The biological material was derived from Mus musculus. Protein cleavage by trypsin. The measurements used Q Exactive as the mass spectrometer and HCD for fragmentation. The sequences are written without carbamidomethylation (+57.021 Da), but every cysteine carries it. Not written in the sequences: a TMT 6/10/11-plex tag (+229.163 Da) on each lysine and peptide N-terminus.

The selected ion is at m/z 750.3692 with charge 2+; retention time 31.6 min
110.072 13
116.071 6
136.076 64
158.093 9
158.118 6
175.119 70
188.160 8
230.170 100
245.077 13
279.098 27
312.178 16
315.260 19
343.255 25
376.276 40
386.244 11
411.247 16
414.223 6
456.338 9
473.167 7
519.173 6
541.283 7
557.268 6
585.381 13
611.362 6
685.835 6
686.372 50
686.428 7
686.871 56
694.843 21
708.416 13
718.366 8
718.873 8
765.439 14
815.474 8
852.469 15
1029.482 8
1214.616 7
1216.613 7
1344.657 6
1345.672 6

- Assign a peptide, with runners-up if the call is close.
  IIETETM[Oxidation]M[Oxidation]DR
How sure: very strong

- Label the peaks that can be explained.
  {"intact tag": 230.170, "y(1)": 175.119, "b(1)": 343.255, "a(1)": 315.260, "b(3)": 585.381, "y(1)-NH3": 158.093, "b(2)": 456.338, "b(5)": 815.474, "prec-CH4SO^2 13C": 718.873, "prec-CH4SO^2": 718.366, "b(4)": 686.428}

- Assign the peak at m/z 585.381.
  Peak at m/z 585.381, assigned b(3): the first 3 residues (IIE), charge 1+.

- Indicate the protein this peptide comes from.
  Armadillo repeat-containing protein 8 (Armc8, Q9DBR3), residues 379 to 388.